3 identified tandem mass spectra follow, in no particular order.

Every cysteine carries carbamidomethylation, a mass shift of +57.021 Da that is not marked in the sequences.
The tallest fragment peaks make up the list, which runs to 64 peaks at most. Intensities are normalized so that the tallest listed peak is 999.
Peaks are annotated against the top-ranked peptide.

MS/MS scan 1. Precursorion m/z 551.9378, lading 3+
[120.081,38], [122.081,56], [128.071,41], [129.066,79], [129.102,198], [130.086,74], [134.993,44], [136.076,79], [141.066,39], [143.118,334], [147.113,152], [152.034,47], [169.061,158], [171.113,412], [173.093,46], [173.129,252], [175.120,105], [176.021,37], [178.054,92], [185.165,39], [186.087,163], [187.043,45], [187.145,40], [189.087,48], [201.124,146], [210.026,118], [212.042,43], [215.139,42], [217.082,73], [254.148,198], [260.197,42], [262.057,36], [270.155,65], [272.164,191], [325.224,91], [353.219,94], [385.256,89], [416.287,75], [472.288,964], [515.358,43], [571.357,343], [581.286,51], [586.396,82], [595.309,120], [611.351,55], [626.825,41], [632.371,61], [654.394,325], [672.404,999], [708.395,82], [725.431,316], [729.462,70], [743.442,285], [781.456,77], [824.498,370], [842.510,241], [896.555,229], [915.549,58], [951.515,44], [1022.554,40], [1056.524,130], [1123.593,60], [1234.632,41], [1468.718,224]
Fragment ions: [(129.102, "y1-H2O"), (130.086, "y1-NH3"), (136.076, "Imm-Y"), (147.113, "y1"), (169.061, "b2-NH3"), (186.087, "b2"), (595.309, "y5"), (626.825, "y11 2+"), (708.395, "y6"), (951.515, "y8"), (1022.554, "y9"), (1123.593, "y10"), (1234.632, "y11-H2O"), (1468.718, "y13")]
Candidates, best first:
1. GQSEETADKIGEYVK	good, 90%

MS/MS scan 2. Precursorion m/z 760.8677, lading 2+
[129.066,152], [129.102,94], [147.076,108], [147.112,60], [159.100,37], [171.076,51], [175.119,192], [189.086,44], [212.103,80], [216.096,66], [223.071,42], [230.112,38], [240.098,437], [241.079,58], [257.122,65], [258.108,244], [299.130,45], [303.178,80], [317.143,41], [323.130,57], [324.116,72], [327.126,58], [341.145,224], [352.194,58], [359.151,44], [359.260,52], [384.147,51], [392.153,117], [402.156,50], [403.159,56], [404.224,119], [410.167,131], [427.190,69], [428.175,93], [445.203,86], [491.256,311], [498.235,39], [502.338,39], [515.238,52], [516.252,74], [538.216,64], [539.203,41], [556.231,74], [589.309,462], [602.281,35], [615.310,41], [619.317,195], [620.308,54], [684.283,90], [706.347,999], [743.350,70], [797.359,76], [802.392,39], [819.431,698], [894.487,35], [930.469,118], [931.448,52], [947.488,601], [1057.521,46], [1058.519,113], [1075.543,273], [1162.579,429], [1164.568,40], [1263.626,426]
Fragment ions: [(171.076, "internal-TS-H2O"), (175.119, "y1"), (189.086, "internal-TS"), (216.096, "internal-SQ"), (230.112, "a2"), (240.098, "b2-H2O"), (241.079, "b2-NH3"), (257.122, "internal-QQ"), (258.108, "b2"), (303.178, "y2"), (317.143, "internal-QTS"), (341.145, "b3-H2O"), (359.151, "b3"), (404.224, "y3"), (428.175, "b4-H2O"), (445.203, "internal-QTSQ"), (491.256, "y4"), (556.231, "b5-H2O"), (619.317, "y5"), (706.347, "y6"), (819.431, "y7"), (930.469, "y8-NH3"), (947.488, "y8"), (1058.519, "y9-NH3"), (1075.543, "y9"), (1162.579, "y10"), (1263.626, "y11")]
Candidates, best first:
1. EQTSQQLSQSTQR	firm, 99%

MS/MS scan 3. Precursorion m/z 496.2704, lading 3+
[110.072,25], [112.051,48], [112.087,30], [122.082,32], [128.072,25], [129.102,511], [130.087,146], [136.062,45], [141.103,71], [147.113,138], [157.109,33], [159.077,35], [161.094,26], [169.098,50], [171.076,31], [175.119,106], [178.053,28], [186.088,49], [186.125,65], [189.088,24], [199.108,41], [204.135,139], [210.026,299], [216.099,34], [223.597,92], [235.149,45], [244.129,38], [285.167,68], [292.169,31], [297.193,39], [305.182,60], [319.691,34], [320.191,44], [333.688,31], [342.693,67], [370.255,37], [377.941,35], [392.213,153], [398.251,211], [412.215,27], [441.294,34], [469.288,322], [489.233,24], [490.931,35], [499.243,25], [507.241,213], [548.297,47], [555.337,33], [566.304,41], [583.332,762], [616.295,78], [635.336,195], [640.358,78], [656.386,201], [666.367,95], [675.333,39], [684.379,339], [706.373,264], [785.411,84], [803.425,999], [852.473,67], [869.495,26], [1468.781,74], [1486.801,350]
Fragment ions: [(112.087, "Imm-R-NH3"), (129.102, "y1-H2O"), (130.087, "y1-NH3"), (141.103, "internal-PA-CO"), (147.113, "y1"), (159.077, "internal-TG"), (161.094, "internal-ST-CO"), (169.098, "internal-PA"), (171.076, "internal-ST-H2O"), (186.088, "internal-AN"), (186.125, "y2-H2O"), (189.088, "internal-ST"), (199.108, "internal-TP"), (204.135, "y2"), (216.099, "internal-NT"), (235.149, "b4 2+"), (244.129, "internal-KD"), (285.167, "b2"), (292.169, "b5 2+"), (297.193, "internal-PAK"), (305.182, "y3"), (333.688, "b6-H2O 2+"), (342.693, "b6 2+"), (370.255, "a3"), (392.213, "y4"), (398.251, "b3"), (441.294, "a4"), (469.288, "b4"), (489.233, "y5-H2O"), (507.241, "y5"), (548.297, "b10 2+"), (555.337, "a5"), (566.304, "b5-NH3"), (583.332, "b5"), (635.336, "y6"), (656.386, "a6"), (666.367, "b6-H2O"), (684.379, "b6"), (706.373, "y7"), (785.411, "y8-H2O"), (803.425, "y8"), (852.473, "b8"), (1486.801, "precursor")]
Candidates, best first:
1. RQLANTPAKDSTGK	firm, 99%

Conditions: Organisms in this study: Chlamydomonas reinhardtii and Saccharomyces cerevisiae. Proteolysis: trypsin. Which instrument? Q Exactive HF. Fragment peaks have been charge-reduced to 1+ wherever their charge could be determined.